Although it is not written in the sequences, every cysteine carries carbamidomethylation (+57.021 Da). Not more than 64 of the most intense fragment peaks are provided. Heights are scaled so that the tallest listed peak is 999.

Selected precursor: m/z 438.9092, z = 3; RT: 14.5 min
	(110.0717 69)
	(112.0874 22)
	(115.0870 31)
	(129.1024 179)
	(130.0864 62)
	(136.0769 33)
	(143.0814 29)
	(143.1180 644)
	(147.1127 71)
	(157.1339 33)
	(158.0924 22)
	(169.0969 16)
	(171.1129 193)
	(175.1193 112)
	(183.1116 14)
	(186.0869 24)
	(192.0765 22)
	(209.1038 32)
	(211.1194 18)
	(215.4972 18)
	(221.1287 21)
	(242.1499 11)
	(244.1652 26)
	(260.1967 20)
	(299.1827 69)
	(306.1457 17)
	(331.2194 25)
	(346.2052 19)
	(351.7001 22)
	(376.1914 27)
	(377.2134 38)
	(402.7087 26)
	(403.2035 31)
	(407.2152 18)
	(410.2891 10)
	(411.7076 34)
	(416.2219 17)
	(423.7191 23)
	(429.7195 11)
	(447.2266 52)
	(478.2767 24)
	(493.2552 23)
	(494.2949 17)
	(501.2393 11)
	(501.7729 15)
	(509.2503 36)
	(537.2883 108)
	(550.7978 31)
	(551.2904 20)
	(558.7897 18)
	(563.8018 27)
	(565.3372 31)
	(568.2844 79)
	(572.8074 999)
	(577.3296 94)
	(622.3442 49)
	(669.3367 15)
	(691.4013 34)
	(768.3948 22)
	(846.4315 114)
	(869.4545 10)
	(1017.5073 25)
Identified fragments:
ion	m/z
R-NH3 immonium	112.0874
int AA-CO	115.0870
int AA	143.0814
a2	143.1180
y1-NH3	158.0924
b2	171.1129
y1	175.1193
b3	242.1499
int AAR	299.1827
y3	377.2134
b9-NH3++	411.7076
y8++	423.7191
y9-NH3++	493.2552
y9++	501.7729
y10++	537.2883
y11-H2O++	563.8018
y11++	572.8074
y5	577.3296
y12++	622.3442
y8	846.4315
Ranked matches:
  AVAARPGDTVTTR	very high, 99%
Calculated monoisotopic mass: 1313.7052 Da
Error: +0.5 ppm
Matched intensity: 67%
Cleavages seen: 8 of 12
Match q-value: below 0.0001
Organism: Frankia alni
Residues the ladder does not order: P6-D8, T9-V10

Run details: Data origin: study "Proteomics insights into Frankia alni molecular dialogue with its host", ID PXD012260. Derived from Frankia alni ACN14a. Sample conditions: strain: ACN14a. Protease used: trypsin. MS used: Q Exactive.